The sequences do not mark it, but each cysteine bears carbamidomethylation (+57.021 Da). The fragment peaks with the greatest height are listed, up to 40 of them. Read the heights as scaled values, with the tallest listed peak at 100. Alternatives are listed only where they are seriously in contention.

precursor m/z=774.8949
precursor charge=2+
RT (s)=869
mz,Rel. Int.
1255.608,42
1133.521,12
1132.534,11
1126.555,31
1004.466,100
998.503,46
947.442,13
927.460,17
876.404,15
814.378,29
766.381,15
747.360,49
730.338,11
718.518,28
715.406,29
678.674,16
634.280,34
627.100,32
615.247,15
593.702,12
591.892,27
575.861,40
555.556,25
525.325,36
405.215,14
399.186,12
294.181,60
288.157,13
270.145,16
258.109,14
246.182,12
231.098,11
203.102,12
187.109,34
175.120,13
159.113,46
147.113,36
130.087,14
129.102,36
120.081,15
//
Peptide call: SNAQRQEIAQEFK [confident]
Chemical formula: C65H105N21O23
Monoisotopic mass: 1547.7692 Da
Mass error: +3.9 ppm
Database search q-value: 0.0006
Species: Mus musculus
Stretches of unproven order: S1-E7
Labelled peaks:
y1+ +K	147.113
y2+ +F	294.181
b7+	814.378
b8+ +I	927.460
b9+ +A	998.503
b10+ +Q	1126.555
b11+ +E	1255.608
y1-H2O+	129.102
y1-NH3+	130.087
y3-H2O+	405.215
b7-NH3++	399.186
prec-NH3++	766.381
immonium F	120.081

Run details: Sample organism: Mus musculus. Cleavage enzyme: trypsin. The instrument was Q Exactive.